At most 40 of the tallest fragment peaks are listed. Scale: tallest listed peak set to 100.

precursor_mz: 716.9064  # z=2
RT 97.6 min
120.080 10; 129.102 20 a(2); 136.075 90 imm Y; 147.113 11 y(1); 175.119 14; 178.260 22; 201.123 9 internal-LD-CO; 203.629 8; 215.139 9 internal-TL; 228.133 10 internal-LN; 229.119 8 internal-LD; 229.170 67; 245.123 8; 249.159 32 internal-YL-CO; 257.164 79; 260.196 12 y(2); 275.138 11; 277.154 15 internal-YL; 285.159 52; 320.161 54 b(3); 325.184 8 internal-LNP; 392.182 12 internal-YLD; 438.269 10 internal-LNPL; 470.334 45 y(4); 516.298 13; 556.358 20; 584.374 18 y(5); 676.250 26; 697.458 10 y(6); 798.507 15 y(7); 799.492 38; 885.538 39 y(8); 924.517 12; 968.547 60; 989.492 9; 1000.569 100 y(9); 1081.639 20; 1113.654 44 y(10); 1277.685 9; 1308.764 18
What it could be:
- GVYLDSTLNPLLK	firm, 99%
PTMs: none
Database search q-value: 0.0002
Residues whose order the peaks leave open: G1-Y3, P10-L11

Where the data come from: Yeast (Saccharomyces cerevisiae) strains expressing HA-tagged Tom40 or a Tom40-18 variant were compared with a pdr5-deletion strain carrying the empty p426-ADH vector, four replicates each. The design likely probes proteins associated with the mitochondrial outer membrane translocase Tom40. Conditions of this sample: organism: Saccharomyces cerevisiae. Proteolytic enzyme: trypsin. How were the ions fragmented? By HCD.